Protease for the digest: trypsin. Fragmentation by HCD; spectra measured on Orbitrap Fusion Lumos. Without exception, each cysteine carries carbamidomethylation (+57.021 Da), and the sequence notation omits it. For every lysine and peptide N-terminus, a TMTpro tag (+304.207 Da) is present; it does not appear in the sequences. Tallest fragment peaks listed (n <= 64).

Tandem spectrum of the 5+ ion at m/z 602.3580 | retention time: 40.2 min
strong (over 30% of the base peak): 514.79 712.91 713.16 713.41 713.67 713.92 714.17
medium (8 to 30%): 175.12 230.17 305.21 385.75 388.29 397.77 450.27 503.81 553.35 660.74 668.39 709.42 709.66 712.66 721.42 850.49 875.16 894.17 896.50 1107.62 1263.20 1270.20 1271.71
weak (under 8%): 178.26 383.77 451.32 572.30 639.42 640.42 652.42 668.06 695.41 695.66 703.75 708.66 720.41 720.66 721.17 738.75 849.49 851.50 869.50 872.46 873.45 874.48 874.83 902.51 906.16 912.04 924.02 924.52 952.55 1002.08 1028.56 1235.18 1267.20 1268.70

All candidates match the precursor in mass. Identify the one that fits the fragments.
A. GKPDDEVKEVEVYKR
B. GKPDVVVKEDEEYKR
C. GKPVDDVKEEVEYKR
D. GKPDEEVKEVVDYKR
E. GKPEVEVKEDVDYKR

B
Matches among the b and y ions: 7 for A, 15 for B, 8 for C, 7 for D and 5 for E.

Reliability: almost certain
Fragment matches: 175.12 (y1), 305.21 (cleaved tag), 385.75 (y3^2+), 397.77 (b2^2+), 450.27 (y4^2+), 503.81 (b4^2+), 514.79 (y5^2+), 553.35 (b5^2+), 572.30 (y6^2+), 652.42 (b7^2+), 660.74 (b10^3+), 668.06 (y11^3+), 668.39 (y11^3+ 13C), 703.75 (b11^3+), 738.75 (y13^3+), 902.51 (y9^2+), 1107.62 (y13^2+)